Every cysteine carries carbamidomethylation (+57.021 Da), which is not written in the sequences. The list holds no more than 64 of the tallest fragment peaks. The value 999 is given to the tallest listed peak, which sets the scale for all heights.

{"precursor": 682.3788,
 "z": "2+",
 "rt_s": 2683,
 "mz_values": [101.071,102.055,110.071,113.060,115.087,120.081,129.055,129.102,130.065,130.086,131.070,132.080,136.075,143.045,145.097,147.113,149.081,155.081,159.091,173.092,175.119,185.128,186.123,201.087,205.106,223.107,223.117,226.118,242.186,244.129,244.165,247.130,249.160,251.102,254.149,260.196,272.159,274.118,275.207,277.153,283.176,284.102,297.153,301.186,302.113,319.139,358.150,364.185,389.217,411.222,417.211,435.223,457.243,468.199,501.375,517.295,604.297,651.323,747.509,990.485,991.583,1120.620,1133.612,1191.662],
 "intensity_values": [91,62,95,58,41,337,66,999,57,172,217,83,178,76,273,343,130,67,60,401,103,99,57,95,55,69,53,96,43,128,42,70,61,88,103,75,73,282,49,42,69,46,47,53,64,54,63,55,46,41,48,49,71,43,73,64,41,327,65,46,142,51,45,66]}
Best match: TAAEN(deam)EFVLLKK - good
Cleavages seen: 7 of 11
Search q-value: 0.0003
Residues the ladder does not order: T1-A2, N5-E6, F7-V8
Marked peaks: y1-H2O+ (129.102), b2+ (173.092), y1+ (147.113), F immonium (120.081), a2+ (145.097), y1-NH3+ (130.086), y8+ (991.583), b3+ (244.129), b3-H2O+ (226.118), y4+ (501.375), b2-H2O+ (155.081), y10+ (1191.662), y6+ (747.509), E immonium (102.055), y9+ (1120.620), y2+ (275.207)

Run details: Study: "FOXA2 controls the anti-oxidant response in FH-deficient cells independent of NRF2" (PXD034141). This sample is of Mus musculus origin. Conditions of this sample: strain: Fh1-/- clone 1 cell line; material: cells; genotype: Fh1 knockout; time: 48 hours culture; extract: RIME immunoprecipitation, on-bead tryptic digest. Protein digestion was performed with trypsin. Instrument used: Q Exactive HF. Fragmentation used: HCD.